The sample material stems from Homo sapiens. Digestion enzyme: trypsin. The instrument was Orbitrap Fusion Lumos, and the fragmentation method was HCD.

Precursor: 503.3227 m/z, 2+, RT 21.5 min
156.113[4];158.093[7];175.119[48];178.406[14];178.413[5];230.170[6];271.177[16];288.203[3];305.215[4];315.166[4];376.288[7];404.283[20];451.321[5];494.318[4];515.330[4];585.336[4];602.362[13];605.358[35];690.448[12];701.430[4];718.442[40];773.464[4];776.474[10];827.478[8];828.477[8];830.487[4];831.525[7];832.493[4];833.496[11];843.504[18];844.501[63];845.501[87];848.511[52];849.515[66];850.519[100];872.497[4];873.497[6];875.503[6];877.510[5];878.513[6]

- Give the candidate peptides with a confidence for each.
  (tmtpro)-VSGGILR, probability 0.99

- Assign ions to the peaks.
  {"y(1)": 175.119, "b(5)": 718.442, "b(4)": 605.358, "b(1)": 404.283, "y(2)-NH3": 271.177, "y(6)": 602.362, "a(5)": 690.448, "b(6)": 831.525, "y(1)-NH3": 158.093, "a(1)": 376.288, "int(SGGI)": 315.166, "intact tag": 305.215, "prec-H2O 2+": 494.318, "y(5)": 515.330, "y(6)-NH3": 585.336, "y(2)": 288.203}

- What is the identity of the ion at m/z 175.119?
  m/z 175.119 is due to y(1), that is, the last residue (R), charge 1+.